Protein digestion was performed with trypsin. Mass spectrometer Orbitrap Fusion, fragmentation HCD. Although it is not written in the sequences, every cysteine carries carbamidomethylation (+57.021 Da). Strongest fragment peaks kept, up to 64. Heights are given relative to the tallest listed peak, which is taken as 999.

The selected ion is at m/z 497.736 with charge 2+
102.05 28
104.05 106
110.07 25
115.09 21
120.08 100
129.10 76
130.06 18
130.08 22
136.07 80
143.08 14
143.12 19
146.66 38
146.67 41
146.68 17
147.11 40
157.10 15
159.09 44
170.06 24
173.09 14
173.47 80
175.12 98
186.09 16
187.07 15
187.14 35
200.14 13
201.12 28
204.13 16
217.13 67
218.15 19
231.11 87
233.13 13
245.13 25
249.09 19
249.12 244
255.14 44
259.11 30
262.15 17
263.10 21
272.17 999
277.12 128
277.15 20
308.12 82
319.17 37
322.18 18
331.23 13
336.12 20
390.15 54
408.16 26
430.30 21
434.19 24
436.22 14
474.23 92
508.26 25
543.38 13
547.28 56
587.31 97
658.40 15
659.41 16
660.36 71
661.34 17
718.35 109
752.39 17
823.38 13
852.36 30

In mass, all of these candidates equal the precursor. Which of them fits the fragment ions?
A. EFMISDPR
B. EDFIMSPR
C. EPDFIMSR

Answer: A

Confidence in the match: 99%
Fragment assignments: 102.05 is a(1); 104.05 is Imm-M; 120.08 is Imm-F; 175.12 is y(1); 201.12 is internal-IS; 217.13 is internal-MI-CO; 245.13 is internal-MI; 249.12 is a(2); 255.14 is y(2)-NH3; 259.11 is b(2)-H2O; 272.17 is y(2); 277.12 is b(2); 390.15 is b(3)-H2O; 408.16 is b(3); 474.23 is y(4); 587.31 is y(5); 718.35 is y(6)